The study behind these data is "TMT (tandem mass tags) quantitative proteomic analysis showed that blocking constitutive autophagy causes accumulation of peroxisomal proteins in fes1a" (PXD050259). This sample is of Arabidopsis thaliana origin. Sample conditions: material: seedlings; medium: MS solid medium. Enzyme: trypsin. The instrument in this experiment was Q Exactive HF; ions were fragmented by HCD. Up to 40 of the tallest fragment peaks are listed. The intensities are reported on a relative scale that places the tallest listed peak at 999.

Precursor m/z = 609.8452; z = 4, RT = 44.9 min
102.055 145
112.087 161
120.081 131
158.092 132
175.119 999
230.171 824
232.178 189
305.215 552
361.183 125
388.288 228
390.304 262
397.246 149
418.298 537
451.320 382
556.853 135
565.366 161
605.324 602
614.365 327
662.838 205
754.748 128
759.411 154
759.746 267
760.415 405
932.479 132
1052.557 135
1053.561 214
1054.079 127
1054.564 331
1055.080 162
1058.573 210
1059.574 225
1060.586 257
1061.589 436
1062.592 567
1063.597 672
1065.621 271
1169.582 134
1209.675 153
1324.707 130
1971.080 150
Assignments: 175.119 (y1), 605.324 (y8 2+), 305.215 (whole tag), 418.298 (b1), 614.365 (b5 2+), 390.304 (a1), 662.838 (y9 2+), 565.366 (b2), 112.087 (immonium R-NH3), 397.246 (y4 2+), 102.055 (immonium E), 556.853 (b4 2+), 158.092 (y1-NH3), 120.081 (immonium F), 754.748 (b12 3+), 361.183 (y3)
Proposed sequence: (+304.21)-IFK(+304.21)DDASEEK(+304.21)GER
Certainty: 99%
Modifications: a TMTpro tag on the N-terminus, a TMTpro tag on K3 and a TMTpro tag on K10; Monoisotopic mass: 2435.3478 Da; Precursor mass error: +1.6 ppm; Share of listed intensity explained: 41%; Cleavages seen: 7 of 12; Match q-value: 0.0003; Protein match: T-complex protein 1 subunit beta (CCT2, Q940P8); Location: 6-18; Precursor neutral mass: 2435.352 Da; Order not fixed by the main ion series: K3-D4, A6-E9, G11-E12